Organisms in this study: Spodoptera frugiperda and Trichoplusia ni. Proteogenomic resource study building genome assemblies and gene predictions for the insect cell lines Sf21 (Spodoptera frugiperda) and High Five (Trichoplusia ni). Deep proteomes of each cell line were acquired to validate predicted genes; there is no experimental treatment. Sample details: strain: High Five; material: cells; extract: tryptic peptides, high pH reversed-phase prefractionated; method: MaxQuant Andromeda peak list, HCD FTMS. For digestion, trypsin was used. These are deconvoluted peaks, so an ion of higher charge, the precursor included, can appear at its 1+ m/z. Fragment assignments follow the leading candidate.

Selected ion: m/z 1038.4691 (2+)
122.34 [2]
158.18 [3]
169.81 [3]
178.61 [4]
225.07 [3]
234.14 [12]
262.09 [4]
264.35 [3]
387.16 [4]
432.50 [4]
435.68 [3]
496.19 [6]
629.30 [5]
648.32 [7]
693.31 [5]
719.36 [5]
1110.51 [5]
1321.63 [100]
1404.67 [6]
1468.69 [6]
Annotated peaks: y2 = 234.14 | y6 = 648.32 | y7 = 719.36 | b4 = 496.19
Hits:
1) FSNM[Oxidation]LM[Oxidation]PIFDEAADEVSK (0.90)
Molecular formula: C90H138N20O32S2
Precursor mass error: +0.4 ppm
Intensity explained: 16%
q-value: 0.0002
From protein: Endoplasmic reticulum resident protein 44 isoform X2 (LOC113504396, A0A7E5WP10)
Residues: 160-177
Taxon: Trichoplusia ni
Residues whose order the peaks leave open: F1-M4, L5-E11, A13-V16, S17-K18